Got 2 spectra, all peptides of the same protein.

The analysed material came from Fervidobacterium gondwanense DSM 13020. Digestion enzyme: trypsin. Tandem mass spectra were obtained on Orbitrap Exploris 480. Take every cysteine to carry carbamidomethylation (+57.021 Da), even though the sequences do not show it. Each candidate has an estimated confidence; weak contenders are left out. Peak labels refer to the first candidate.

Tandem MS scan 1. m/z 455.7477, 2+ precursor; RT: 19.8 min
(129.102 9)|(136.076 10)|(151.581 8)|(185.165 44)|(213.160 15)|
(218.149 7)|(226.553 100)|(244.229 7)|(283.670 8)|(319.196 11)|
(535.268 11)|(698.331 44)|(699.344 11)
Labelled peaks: 218.149 [y2 +AK], 319.196 [y3 +T], 535.268 [y5 +TD], 698.331 [y6 +Y], 213.160 [b2 +VI], 129.102 [y1-H2O], 185.165 [a2], 136.076 [Y immonium]
Proposed sequence: VIYTDTAK, probability 0.99

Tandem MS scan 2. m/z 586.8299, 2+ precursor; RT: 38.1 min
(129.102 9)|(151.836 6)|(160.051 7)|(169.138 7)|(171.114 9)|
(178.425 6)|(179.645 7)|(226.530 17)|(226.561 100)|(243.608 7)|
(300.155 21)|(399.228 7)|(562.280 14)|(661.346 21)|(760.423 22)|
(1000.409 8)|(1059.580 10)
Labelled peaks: 562.280 [y5], 661.346 [y6 +V], 760.423 [y7 +V], 1059.580 [y10 +GEI], 171.114 [b2 +IG], 300.155 [b3 +E], 129.102 [y1-H2O], 399.228 [internal GEIV]
Proposed sequence: IGEIVVAQSEK, probability 0.99

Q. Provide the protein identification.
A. Formate--tetrahydrofolate ligase (fhs, A0A1M7TD62).

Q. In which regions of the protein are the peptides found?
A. IGEIVVAQSEK (218-228), VIYTDTAK (457-464).

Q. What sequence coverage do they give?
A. Coverage 3% (19/552 residues).